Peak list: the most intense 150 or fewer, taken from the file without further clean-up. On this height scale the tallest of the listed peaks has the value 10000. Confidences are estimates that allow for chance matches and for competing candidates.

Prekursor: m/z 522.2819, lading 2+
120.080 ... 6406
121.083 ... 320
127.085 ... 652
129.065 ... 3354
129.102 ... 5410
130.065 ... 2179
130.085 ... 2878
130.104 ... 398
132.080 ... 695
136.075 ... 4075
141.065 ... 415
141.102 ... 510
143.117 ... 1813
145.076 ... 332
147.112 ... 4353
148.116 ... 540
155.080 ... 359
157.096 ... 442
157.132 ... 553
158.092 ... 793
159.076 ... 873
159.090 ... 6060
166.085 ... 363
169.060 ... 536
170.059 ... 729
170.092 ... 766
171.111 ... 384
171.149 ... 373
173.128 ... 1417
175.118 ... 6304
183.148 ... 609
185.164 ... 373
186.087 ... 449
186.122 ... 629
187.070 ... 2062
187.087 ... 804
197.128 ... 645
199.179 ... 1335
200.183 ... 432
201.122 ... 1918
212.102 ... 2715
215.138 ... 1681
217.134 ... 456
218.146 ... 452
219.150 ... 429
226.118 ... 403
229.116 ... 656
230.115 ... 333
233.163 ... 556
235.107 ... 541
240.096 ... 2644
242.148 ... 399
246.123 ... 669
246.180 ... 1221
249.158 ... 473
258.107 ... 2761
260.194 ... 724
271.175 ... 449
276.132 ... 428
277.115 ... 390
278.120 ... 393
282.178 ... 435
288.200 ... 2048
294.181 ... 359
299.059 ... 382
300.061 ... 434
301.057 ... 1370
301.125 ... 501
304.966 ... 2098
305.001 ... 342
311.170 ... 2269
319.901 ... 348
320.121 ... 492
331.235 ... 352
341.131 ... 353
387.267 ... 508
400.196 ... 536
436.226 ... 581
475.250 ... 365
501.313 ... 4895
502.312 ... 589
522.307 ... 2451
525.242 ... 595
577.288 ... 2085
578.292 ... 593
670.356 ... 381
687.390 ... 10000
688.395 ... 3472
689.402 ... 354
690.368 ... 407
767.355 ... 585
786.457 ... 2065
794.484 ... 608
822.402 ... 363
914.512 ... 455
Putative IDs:
1) EGAVWNVLR (99%)
Mods: none
Chemical formula: C47H74N14O13
Calculated mass: 1042.5560 Da
Precursor mass error: -6.4 ppm
Explained intensity: 39%
Cleavages seen: 8 of 8
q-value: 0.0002
Species: Mus musculus
Explained peaks: 687.39 y5, 175.12 y1, 159.09 Imm-W, 501.31 y4, 688.40 y5 iso1, 258.11 b3, 240.10 b3-H2O, 786.46 y6, 187.07 b2, 288.20 y2, 159.08 a2, 158.09 y1-NH3, 525.24 b5-H2O, 502.31 y4 iso1, 169.06 b2-H2O, 400.20 internal VWN, 387.27 y3, 914.51 y8, 271.18 y2-NH3, 670.36 y5-NH3, 689.40 y5 iso2, 230.12 a3

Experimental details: Sample organism: Mus musculus. Sample conditions: material: male germ cells; fraction: fraction 3. Enzyme used for proteolysis: trypsin. MS/MS on Q Exactive HF, fragmentation by HCD.